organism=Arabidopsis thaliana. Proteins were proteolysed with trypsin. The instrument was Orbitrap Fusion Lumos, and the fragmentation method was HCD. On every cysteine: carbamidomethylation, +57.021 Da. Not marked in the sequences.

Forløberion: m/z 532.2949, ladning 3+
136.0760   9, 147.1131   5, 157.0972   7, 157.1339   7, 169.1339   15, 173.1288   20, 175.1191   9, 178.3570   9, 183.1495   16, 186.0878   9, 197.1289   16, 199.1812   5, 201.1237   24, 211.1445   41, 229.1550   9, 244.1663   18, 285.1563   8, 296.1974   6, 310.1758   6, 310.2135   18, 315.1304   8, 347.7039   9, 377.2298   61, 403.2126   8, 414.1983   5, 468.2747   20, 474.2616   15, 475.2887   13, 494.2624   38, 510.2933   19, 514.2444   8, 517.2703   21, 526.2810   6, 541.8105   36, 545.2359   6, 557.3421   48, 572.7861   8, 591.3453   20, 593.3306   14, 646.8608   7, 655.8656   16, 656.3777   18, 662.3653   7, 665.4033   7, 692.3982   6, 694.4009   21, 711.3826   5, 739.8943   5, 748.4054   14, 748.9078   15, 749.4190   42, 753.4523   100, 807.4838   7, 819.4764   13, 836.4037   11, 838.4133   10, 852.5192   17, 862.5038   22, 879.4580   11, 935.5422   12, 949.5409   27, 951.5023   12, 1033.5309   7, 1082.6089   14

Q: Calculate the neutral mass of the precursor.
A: Evaluating 3 × (m/z − 1.00728) gives 1593.863 Da.

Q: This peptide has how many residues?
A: Residue count: 15.

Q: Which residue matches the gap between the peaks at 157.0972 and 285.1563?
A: Gap of 128.0591 observed, consistent with residue mass 128.0586 for glutamine (Q).

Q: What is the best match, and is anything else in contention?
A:
#1 VGQEVFGALHPTALR [near certain]

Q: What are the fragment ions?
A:
557.3421  y5
541.8105  y10++
694.4009  y6
468.2747  y9++
591.3453  y11++
655.8656  y12++
748.9078  y14++ M+1
748.4054  y14++
1082.6089  y10
935.5422  y9
347.7039  y6++
175.1191  y1
315.1304  internal GQE
285.1563  b3
646.8608  y12-H2O++
807.4838  y7
157.0972  b2
739.8943  y14-NH3++
414.1983  b4
711.3826  y13-NH3++